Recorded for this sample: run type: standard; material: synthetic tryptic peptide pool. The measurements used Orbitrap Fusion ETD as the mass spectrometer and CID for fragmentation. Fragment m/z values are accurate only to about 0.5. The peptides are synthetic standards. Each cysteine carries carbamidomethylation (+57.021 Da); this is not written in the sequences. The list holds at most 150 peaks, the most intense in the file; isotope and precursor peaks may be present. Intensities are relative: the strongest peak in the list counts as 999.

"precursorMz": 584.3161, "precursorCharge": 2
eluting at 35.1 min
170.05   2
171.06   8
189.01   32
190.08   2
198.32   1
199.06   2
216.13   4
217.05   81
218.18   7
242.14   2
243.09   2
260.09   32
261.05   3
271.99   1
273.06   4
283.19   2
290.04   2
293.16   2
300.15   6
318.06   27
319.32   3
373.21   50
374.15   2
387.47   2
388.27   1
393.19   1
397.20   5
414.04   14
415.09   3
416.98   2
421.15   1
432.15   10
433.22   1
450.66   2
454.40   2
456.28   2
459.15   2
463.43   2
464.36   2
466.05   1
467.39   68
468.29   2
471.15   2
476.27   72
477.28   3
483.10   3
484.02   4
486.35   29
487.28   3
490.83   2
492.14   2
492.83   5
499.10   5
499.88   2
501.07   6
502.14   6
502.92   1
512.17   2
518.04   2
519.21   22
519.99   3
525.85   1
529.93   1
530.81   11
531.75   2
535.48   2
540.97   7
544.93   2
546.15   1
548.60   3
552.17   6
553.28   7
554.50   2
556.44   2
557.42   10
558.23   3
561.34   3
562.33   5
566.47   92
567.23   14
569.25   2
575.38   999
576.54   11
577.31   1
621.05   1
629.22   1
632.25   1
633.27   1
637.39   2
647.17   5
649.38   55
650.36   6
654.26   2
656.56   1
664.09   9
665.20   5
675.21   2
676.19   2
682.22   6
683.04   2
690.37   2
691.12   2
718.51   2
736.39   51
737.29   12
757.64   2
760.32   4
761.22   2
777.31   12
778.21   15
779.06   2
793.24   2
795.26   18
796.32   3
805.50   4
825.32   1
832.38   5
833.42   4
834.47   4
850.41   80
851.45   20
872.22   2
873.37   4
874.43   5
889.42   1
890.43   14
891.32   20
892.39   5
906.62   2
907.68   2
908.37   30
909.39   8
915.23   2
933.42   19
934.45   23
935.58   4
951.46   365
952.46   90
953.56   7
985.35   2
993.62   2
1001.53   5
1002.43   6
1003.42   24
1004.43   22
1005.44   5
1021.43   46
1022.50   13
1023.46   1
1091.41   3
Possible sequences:
* SETNSYLLLK (prob. 99%)
Modifications: none | Monoisotopic mass: 1166.6183 Da | Intensity explained: 79% | Bonds covered: 8 of 9 | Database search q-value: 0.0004 | Neutral mass: 1166.618 Da | Residues whose order the peaks leave open: S1-E2
What each peak is: y2+ +LK (260.09), y3+ +L (373.21), y4+ +L (486.35), y5+ +Y (649.38), y6+ +S (736.39), y7+ +N (850.41), y8+ +T (951.46), y8++ (476.27), b2+ +SE (217.05), b3+ +T (318.06), b5+ +NS (519.21), b8+ +YLL (908.37), b9+ +L (1021.43), y8-NH3+ (934.45), y8-H2O++ (467.39), b9-H2O+ (1003.42), a2+ (189.01), precursor-H2O++ (575.38), y3+ M+1 (374.15), y4+ M+1 (487.28), y5+ M+1 (650.36), y6+ M+1 (737.29), y7+ M+1 (851.45), b8+ M+1 (909.39), y8-NH3+ M+1 (935.58), y8+ M+1 (952.46), b9+ M+1 (1022.50)